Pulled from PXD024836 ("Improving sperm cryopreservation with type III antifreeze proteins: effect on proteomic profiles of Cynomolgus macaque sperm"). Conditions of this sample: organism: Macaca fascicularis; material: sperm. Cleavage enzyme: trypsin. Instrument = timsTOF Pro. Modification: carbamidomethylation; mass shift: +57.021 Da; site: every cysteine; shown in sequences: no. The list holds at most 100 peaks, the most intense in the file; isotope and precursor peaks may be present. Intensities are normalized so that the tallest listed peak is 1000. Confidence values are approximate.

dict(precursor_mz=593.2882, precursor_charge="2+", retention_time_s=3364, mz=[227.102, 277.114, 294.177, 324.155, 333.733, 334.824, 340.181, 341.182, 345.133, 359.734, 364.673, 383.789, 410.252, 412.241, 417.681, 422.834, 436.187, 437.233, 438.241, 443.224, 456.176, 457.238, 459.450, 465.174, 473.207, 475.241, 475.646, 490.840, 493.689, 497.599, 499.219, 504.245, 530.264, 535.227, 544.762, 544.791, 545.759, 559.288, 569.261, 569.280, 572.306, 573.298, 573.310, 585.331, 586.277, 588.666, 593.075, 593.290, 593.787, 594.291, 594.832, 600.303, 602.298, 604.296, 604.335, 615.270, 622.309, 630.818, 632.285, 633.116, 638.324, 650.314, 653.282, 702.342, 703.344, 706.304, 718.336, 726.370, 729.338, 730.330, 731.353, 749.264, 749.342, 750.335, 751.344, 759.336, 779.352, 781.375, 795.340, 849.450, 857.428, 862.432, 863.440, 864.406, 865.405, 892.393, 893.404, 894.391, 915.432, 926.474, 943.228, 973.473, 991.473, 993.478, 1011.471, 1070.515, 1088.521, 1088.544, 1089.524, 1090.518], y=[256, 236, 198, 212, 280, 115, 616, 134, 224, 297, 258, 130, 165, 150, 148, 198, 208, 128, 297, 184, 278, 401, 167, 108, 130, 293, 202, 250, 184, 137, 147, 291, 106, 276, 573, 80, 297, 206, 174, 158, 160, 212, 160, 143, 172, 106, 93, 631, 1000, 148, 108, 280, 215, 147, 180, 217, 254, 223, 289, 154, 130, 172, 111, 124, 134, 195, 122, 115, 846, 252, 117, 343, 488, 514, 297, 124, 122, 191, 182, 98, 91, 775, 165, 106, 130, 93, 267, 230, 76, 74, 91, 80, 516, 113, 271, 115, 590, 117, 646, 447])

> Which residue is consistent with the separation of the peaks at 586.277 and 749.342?
Between the peaks lies a gap of 163.065, matching tyrosine (Y), for which the residue mass is 163.063.

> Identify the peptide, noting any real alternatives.
PPELYEYFK
Reliability: almost certain

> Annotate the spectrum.
b6 729.338
y6 862.432
y8+i 1089.524
p(2+) 593.290
PEL internal 340.181
y8 1088.521
y8(2+) 544.762
y7 991.473
y5 749.342
y3 457.238
PELYE internal 632.285
b5 600.303
b3 324.155
y2 294.177
y4-NH3 569.261
y4 586.277
y6+i 863.440
a5 572.306
PEL internal+i 341.182
b4 437.233
y8-H2O 1070.515
a7 864.406
b7 892.393
y7-H2O 973.473

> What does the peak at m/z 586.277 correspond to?
For m/z 586.277, the assignment is y4: the last 4 residues (EYFK), charge 1+.